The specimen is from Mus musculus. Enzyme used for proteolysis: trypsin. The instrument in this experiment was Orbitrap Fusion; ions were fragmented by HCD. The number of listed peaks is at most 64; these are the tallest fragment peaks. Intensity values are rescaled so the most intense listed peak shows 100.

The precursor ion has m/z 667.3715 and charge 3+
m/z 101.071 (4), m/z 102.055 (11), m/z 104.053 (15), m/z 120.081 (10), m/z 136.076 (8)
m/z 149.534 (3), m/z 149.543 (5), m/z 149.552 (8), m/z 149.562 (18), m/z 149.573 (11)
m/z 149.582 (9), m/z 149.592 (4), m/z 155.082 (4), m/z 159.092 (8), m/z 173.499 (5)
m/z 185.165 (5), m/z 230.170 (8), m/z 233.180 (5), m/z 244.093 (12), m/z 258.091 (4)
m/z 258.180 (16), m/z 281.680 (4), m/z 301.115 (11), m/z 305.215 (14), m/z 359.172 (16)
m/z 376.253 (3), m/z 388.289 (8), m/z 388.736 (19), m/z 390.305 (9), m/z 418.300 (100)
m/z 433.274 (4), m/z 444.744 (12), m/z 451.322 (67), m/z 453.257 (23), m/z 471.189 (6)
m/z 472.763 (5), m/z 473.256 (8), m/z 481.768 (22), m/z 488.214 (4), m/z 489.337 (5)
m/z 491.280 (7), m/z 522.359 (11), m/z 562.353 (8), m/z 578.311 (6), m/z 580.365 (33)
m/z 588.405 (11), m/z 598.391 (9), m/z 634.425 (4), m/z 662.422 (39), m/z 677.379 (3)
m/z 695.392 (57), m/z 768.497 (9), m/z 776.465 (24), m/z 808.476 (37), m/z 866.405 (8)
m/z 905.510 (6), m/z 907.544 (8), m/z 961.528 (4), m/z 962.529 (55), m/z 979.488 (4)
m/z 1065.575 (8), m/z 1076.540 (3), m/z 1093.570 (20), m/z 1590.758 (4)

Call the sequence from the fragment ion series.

Precursor (3+) at m/z 667.3715: neutral mass 1999.093 Da.

y ladder from the C-terminus, baseline water + proton = 19.018:
y1 451.322: +432.304 = K(+304.21)
y2 580.365: +129.043 = E
y3 695.392: +115.027 = D
y4 808.476: +113.084 = L/I
y5 907.544: +99.068 = V
The whole peptide (MH+) lies 1092.56 above the last y ion, matching an unresolved gap

b series from the N-terminal end, starting value H+ (1.007):
b1 418.300: +417.293 = L/I with the terminal +304.21
b3 662.422: +244.122 = tentatively F + P, or L/I + M, order unknown
b4 776.465: +114.043 = N
b5 905.510: +129.045 = E
b6 962.529: +57.019 = G
b7 1093.570: +131.041 = M

What the steps support is [TMTpro]-L{244.122}NEGMVLDEK[TMTpro]; they leave the rest open. Any L could be I.

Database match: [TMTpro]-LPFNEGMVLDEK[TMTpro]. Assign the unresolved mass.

244.122: PF, 244.121 by calculation
Peptide mass: 1999.095 Da (calculated).

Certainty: 99%
Assigned peaks:
451.32	y1 +K[TMTpro]
580.37	y2 +E
695.39	y3 +D
808.48	y4 +L
907.54	y5 +V
418.30	b1 +[TMTpro]-L
662.42	b3 +PF
776.47	b4 +N
905.51	b5 +E
962.53	b6 +G
1093.57	b7 +M
562.35	y2-18
281.68	y2-18(2+)
677.38	y3-18
1076.54	b7-17
390.31	a1
634.43	a3
1065.58	a7
244.09	internal NE
301.12	internal NEG
359.17	internal PFN
488.21	internal PFNE
102.06	Imm-E
104.05	Imm-M
120.08	Imm-F
305.22	intact tag